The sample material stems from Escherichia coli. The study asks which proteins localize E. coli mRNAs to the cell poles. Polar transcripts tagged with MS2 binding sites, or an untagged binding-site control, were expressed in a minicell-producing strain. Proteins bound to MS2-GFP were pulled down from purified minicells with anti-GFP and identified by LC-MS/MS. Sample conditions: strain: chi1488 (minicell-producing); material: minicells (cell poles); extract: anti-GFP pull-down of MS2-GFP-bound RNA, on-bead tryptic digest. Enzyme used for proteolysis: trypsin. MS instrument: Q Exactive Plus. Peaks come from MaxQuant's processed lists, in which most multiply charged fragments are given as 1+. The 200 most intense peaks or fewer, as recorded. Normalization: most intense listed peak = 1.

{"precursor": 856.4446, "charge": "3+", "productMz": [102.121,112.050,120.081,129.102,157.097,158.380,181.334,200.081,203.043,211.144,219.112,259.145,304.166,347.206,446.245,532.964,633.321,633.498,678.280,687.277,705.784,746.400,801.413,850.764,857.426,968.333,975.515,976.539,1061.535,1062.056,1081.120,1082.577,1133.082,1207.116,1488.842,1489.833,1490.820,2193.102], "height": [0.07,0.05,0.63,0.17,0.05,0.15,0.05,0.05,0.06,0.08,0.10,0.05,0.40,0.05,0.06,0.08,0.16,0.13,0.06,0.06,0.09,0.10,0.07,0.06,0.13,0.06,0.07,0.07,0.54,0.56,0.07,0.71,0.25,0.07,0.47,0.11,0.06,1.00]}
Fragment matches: 633.32 = y7, 746.40 = y8 +I, 1488.84 = y14, 975.52 = y18 2+, 1061.54 = y20 2+ +GD, 2193.10 = y21 +A, 157.10 = b2 +GV, 304.17 = b3 +F, 446.25 = b5 +AA, 1082.58 = b21 2+, 129.10 = a2, 850.76 = precursor-NH3 3+, 219.11 = int FA, 120.08 = imm(F)
ID: GVFAAGDC(cam)TTVPYKQIIIATGEGAK (90%)
Precursor mass error: +0.7 ppm; Intensity explained: 65%; Bond coverage: 9 of 24; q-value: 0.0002; Protein: Alkyl hydroperoxide reductase subunit F (ahpF, P35340); Protein positions: 482-506; Species: Escherichia coli; Residues whose order the peaks leave open: G1-V2, G6-D7, C8-V11, P12-I17, A19-G21, E22-K25